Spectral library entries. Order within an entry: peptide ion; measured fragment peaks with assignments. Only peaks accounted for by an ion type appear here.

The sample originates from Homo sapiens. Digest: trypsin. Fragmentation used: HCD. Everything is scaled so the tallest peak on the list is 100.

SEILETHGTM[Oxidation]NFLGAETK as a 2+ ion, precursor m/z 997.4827
[1746.803, 8%] "b(16)"
[1682.812, 4%] "b(16)-CH4SO"
[1552.709, 8%] "y(14) M+1"
[1551.714, 7%] "y(14)"
[1489.700, 14%] "b(13)"
[1487.720, 3%] "y(14)-CH4SO"
[1425.696, 6%] "b(13)-CH4SO"
[1422.659, 14%] "y(13)"
[1377.617, 7%] "b(12) M+1"
[1376.614, 6%] "b(12)"
[1358.670, 11%] "y(13)-CH4SO"
[1321.627, 18%] "y(12)"
[1303.601, 6%] "y(12)-H2O"
[1184.560, 35%] "y(11)"
[1127.533, 8%] "y(10)"
[1120.569, 24%] "y(11)-CH4SO"
[988.475, 22%] "parent-H2O++"
[968.468, 10%] "b(9)"
[965.481, 100%] "parent-CH4SO++"
[962.495, 4%] "y(9)-CH4SO"
[889.442, 11%] "y(16)++"
[879.458, 8%] "y(8)"
[867.418, 8%] "b(8)"
[857.443, 3%] "y(16)-CH4SO++"
[832.907, 14%] "y(15)++"
[810.402, 12%] "b(7)"
[792.384, 11%] "b(7)-H2O"
[782.408, 7%] "a(7)"
[776.360, 7%] "y(14)++"
[744.361, 4%] "y(14)-CH4SO++"
[711.835, 11%] "y(13)++"
[673.340, 10%] "b(6)"
[661.315, 11%] "y(12)++"
[655.326, 8%] "b(6)-H2O"
[618.348, 17%] "y(6)"
[572.293, 10%] "b(5)"
[505.262, 42%] "y(5)"
[448.240, 10%] "y(4)"
[443.249, 10%] "b(4)"
[377.204, 13%] "y(3)"
[359.193, 11%] "y(3)-H2O"
[330.166, 36%] "b(3)"
[248.161, 40%] "y(2)"
[243.134, 6%] "EI internal"
[230.149, 7%] "y(2)-H2O"
[217.082, 27%] "b(2)"
[147.113, 11%] "y(1)"
[129.102, 8%] "y(1)-H2O"
Match probability: 99%